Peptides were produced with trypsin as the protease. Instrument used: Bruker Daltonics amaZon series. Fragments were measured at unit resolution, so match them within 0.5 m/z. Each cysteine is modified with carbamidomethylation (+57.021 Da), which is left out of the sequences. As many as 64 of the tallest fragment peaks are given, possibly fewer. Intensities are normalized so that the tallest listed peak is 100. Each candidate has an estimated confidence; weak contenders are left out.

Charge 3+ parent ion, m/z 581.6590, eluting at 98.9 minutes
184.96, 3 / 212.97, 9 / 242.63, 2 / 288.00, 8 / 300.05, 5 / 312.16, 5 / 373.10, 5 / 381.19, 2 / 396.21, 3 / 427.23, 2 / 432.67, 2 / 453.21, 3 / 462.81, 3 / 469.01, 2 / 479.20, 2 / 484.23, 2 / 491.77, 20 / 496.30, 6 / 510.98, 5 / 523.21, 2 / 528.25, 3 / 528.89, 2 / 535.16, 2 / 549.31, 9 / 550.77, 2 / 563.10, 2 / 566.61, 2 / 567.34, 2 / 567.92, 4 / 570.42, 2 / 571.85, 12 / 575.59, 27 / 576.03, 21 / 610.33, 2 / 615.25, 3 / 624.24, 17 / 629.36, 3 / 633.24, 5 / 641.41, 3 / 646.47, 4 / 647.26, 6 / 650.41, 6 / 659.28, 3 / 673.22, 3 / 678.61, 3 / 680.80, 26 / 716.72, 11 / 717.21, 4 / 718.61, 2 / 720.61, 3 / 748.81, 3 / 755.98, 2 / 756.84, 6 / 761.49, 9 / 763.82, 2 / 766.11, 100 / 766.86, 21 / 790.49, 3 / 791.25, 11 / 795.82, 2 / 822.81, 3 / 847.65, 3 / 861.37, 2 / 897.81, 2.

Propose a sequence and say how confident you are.
VIVAINKDEDAPIFAK, high, 99%

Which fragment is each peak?
b2	212.97
b3	312.16
b8^2	427.23
b9^2	491.77
b5	496.30
b10^2	549.31
b6	610.33
y11^2 or b12-H2O^2	624.24
y6	646.47
y12^2 or b13-H2O^2	680.80
y13^2	716.72
y7	761.49
y14^2	766.11

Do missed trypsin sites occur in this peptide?
1; cleavage was missed after K7.

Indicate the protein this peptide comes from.
Electron transfer flavoprotein subunit alpha (dsmv_1911, S7TXY0), residues 281 to 296.

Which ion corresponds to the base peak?
The peak at m/z 766.11 is assigned to y14^2, which represents the last 14 residues (VAINKDEDAPIFAK), charge 2+.